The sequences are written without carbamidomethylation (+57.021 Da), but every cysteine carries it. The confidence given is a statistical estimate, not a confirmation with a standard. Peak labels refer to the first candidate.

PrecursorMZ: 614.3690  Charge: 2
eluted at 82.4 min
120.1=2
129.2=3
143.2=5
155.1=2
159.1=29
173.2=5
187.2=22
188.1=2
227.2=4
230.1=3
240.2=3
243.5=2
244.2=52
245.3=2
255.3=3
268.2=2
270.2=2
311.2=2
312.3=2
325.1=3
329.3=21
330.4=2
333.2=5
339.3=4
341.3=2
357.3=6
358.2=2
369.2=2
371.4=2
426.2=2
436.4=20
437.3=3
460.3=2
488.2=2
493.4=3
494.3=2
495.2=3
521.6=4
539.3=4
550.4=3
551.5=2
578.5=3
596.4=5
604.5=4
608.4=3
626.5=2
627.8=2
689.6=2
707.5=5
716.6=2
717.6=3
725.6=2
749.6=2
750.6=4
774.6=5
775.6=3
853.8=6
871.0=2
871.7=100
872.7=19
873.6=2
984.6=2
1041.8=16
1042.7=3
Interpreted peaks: 129.2 -> y1-H2O; 159.1 -> a2; 187.2 -> b2; 244.2 -> b3; 329.3 -> a4; 333.2 -> y3; 339.3 -> b4-H2O; 357.3 -> b4; 358.2 -> b4 isotope; 436.4 -> b5-H2O; 493.4 -> b6-H2O; 521.6 -> y11++; 604.5 -> y6; 717.6 -> y7; 774.6 -> y8; 775.6 -> y8 isotope; 871.7 -> y9; 872.7 -> y9 isotope; 1041.8 -> y11; 1042.7 -> y11 isotope
Peptide call: SVGLPGLGTLSVK (0.99)
Monoisotopic mass: 1226.7234 Da
Mass error: +0.0 ppm
Intensity explained: 74%
Cleavages seen: 7 of 12
Protein: DNA-binding protein HU (hup, Q9RZ89)
Neutral mass: 1226.723 Da

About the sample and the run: Protease for the digest: trypsin. Fragmentation was carried out by HCD. The fragment scans are low resolution (about ±0.5 m/z).